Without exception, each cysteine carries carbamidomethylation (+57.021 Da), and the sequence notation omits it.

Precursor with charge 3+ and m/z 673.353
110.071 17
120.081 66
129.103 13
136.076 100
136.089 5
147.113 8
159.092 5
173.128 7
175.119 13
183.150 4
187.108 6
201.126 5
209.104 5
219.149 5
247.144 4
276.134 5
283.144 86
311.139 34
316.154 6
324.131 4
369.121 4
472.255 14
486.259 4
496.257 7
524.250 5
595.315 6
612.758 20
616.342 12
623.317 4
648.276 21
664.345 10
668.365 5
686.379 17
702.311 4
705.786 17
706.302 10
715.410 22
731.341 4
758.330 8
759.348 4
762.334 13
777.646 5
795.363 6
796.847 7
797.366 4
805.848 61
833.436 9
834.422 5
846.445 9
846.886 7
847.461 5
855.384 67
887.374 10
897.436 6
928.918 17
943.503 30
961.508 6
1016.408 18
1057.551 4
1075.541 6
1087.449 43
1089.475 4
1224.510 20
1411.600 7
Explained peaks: immonium F (120.08) | y1 (175.12) | y8^2 (472.26) | y5 (616.34) | b6-H2O (668.37) | b6 (686.38) | y6 (715.41) | b7 (833.44) | y7 (846.45) | y8 (943.50) | b8 (961.51) | y9 (1057.55) | b9 (1075.54)
Top hit: KIDDTIFQNPMVQEAIR
Chance of being right: 99%
Calculated monoisotopic mass: 2017.0303 Da
Intensity explained: 22%
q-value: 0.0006
From protein: E3 ubiquitin-protein ligase XIAP (Xiap, Q60989)
Location: 364-380
Protein's organism: Mus musculus
Precursor neutral mass: 2017.037 Da
Order not shown by the fragments: K1-I6, Q13-I16

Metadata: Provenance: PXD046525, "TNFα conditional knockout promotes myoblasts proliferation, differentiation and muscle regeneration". The sample was sourced from Mus musculus. Recorded for this sample: material: primary myoblasts; genotype: floxed control (Tnf flox); time: 2 days differentiation; extract: cytoplasmic protein fraction. Protease: trypsin. Spectra were acquired by HCD fragmentation; the instrument was Orbitrap Exploris 480.